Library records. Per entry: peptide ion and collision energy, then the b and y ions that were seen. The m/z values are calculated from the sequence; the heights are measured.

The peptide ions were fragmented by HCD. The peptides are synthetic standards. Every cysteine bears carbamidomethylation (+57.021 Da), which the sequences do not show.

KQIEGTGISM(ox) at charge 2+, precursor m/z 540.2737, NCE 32
166.0532;729 y1
253.0853;999 y2
257.1608;30 b2
329.1819;20 b6++
366.1693;20 y3
370.2449;90 b3
423.1908;30 y4
457.7507;10 b9++
499.2875;80 b4
524.2385;10 y5
556.3090;20 b5
581.2599;40 y6
657.3566;50 b6
710.3026;10 y7
714.3781;170 b7
827.4622;290 b8
914.4942;130 b9

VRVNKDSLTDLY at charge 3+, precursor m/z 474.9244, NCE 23
182.0812;999 y1
256.1768;30 b2
295.1652;40 y2
456.7667;30 b8++
469.2881;40 b4
507.2906;70 b9++
564.8040;949 b10++
621.3461;979 b11++
712.4100;20 b6
912.5261;20 b8
1128.6007;20 b10

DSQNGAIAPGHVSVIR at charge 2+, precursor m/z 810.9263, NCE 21
175.1190;128 y1
288.2030;26 y2
445.1678;26 b4
474.3035;77 y4
502.1892;26 b5
573.2263;256 b6
573.3719;26 y5
588.8460;51 y12++
645.8675;102 y13++
686.3104;282 b7
709.8968;102 y14++
753.4128;205 y15++
757.3475;359 b8
864.5050;999 y8
935.5421;845 y9
1048.6262;282 y10
1119.6633;77 y11
1147.5491;26 b12
1176.6848;77 y12
1446.7335;26 b15